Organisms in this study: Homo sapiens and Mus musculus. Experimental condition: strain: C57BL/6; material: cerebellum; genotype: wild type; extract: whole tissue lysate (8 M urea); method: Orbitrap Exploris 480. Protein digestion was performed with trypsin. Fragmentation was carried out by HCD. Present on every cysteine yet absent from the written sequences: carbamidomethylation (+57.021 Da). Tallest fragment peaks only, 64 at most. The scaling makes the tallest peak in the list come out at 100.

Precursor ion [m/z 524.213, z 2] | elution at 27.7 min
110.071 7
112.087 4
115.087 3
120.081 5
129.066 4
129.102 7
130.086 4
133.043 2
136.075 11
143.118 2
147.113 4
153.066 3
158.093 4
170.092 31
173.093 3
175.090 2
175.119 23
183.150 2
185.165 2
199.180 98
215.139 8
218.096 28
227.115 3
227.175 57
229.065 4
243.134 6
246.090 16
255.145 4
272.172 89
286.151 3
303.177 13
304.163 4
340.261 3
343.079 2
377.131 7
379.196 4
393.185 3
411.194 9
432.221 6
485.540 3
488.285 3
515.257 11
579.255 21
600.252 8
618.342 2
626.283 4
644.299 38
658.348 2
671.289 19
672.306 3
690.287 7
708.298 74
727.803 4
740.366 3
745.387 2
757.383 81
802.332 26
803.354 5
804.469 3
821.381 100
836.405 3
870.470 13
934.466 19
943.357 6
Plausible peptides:
1. NMMAACD[-18.0106]PR	fairly confident
Modified residues: dehydration on D7
Share of listed intensity explained: 25%
Precursor neutral mass: 1046.411 Da
Order not fixed by the main ion series: N1-M2, A5-D7
Peak annotations: 175.119 -> y1, 272.172 -> y2, 600.252 -> y5, 671.289 -> y6, 802.332 -> y7, 246.090 -> b2, 377.131 -> b3, 158.093 -> y1-NH3, 255.145 -> y2-NH3, 229.065 -> b2-NH3, 218.096 -> a2, 112.087 -> Imm-R-NH3, 133.043 -> Imm-C(cam)